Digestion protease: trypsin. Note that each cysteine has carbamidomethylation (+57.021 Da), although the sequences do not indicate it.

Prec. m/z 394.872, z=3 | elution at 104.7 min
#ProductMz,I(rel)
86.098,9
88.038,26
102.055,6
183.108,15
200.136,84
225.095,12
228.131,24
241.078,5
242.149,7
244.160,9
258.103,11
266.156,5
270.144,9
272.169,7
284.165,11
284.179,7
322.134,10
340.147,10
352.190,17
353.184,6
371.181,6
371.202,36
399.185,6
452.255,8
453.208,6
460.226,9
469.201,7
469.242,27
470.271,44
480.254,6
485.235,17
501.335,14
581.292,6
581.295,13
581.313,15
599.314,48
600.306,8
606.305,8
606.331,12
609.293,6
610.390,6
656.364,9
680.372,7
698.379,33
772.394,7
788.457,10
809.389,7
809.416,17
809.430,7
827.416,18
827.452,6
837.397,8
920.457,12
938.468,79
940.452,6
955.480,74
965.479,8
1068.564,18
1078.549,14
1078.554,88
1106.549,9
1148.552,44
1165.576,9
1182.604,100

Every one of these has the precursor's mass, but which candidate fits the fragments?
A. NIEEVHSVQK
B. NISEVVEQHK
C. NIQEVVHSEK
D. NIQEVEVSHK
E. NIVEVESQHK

D fits best. Ion matches (b and y): 4 for A, 3 for B, 7 for C, 9 for D and 3 for E.

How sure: confident
Fragment ions: 86.098 is immonium L/I | 102.055 is immonium E | 200.136 is a2 | 228.131 is b2 | 242.149 is internal IQ | 371.202 is y3 | 452.255 is y4-H2O | 453.208 is internal EVSH | 469.242 is y8-H2O++ | 470.271 is y4 | 485.235 is b4 | 581.313 is y5-H2O | 599.314 is y5 | 680.372 is y6-H2O | 698.379 is y6 | 809.416 is y7-H2O | 827.416 is y7 | 938.468 is y8-NH3 | 955.480 is y8 | 1068.564 is y9 | 1182.604 is p